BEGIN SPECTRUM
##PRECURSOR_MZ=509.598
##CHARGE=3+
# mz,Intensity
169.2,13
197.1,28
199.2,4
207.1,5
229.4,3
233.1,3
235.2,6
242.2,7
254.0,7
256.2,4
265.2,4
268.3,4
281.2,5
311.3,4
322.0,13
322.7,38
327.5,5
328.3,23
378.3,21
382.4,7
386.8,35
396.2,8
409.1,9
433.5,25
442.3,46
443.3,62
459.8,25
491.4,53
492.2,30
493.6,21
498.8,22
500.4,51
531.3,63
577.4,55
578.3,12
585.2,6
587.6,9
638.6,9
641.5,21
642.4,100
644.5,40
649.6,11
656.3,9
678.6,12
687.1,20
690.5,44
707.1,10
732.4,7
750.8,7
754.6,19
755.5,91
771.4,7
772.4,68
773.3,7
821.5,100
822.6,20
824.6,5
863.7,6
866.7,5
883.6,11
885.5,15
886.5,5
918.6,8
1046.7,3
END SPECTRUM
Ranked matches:
#1 IC[Carbamidomethyl]DAAIQLMENIK[Label:13C(6)15N(2)] (high)
Theoretical neutral mass: 1525.7724 Da
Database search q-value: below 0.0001
From protein: Pyruvate carboxylase (pycA, A0A0H3JRU9)
Organism: Staphylococcus aureus
Neutral mass: 1525.772 Da
Explained peaks: y2 at 268.3, y5^2+ at 322.0, b6^2+ at 322.7, y6^2+ at 378.3, y3 at 382.4, b7^2+ at 386.8, y7-H2O^2+ at 433.5, y7^2+ at 442.3, b8^2+ at 443.3, y8^2+ at 498.8, b5 at 531.3, y5 at 642.4, b6 at 644.5, b12^2+ at 687.1, y6 at 755.5, b7 at 772.4, b7 isotope at 773.3, y7 at 883.6, b8 at 885.5, b8 isotope at 886.5

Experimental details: Derived from Staphylococcus aureus subsp. aureus str. Newman. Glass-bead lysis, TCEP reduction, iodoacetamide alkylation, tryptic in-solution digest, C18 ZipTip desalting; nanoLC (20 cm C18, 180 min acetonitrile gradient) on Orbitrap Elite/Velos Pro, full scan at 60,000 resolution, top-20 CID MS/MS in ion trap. Experimental condition: strain: Newman; material: cells; medium: chemically defined medium without methionine; treatment: methionine addition after methionine deprivation; dose: 10 mM methionine. Protein digestion was performed with trypsin. Fragment masses are of low resolution, good to about 0.5 m/z.